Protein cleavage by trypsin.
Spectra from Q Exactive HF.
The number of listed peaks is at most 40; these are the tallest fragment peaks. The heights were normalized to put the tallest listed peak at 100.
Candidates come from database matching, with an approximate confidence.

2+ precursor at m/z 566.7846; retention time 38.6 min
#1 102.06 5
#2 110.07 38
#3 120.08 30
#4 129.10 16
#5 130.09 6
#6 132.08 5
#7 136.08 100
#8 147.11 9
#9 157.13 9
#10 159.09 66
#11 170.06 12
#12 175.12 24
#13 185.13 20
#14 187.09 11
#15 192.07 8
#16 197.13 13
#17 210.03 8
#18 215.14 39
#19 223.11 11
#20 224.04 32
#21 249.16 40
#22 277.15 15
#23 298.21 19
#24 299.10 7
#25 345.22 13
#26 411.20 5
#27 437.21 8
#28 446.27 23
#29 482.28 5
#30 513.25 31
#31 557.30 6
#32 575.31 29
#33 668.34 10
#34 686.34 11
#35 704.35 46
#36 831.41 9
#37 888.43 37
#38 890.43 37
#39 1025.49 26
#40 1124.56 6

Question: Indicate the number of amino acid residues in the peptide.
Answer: Residue count: 9.

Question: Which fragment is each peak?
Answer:
175.12: y1
345.22: y3
446.27: y4
575.31: y5
704.35: y6
890.43: y7
557.30: y5-H2O
686.34: y6-H2O
437.21: y7-NH3^2
411.20: b3-H2O
102.06: a1
215.14: a2
159.09: imm. W

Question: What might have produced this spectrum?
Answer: ELWEETGIR [99%]
Apparently also in the isolation window: YLALLVHGYGEHLGR/3 at m/z 566.64, with b2 277.15, y4 482.28, y7 831.41, y8 888.43, y9 1025.49, y10 1124.56